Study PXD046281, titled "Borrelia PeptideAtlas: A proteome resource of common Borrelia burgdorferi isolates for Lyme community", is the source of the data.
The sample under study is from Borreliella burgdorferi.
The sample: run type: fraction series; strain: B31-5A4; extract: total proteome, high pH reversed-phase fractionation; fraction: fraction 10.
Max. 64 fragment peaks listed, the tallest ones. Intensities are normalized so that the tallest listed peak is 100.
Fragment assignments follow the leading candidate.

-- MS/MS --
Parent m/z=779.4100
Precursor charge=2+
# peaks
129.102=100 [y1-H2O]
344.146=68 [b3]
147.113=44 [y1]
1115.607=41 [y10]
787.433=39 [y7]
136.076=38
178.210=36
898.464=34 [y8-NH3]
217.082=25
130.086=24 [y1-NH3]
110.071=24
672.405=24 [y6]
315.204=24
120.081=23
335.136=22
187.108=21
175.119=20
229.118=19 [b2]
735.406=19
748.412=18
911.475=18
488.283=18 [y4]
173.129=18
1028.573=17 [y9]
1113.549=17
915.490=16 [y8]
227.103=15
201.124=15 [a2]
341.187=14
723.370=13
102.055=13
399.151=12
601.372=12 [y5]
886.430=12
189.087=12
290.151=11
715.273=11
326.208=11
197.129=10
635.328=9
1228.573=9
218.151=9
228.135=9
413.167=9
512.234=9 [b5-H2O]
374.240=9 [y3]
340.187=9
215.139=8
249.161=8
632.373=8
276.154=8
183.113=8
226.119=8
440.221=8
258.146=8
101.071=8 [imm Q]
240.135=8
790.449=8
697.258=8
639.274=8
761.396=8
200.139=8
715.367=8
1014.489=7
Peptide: IDDVSLQN(deam)AINNIK (99%)
Mods: deamidation on N8
Chemical formula: C66H112N18O25
Error: +0.5 ppm
Explained intensity: 44%
Bond coverage: 11 of 13
Stretches of unproven order: I1-D2, N12-I13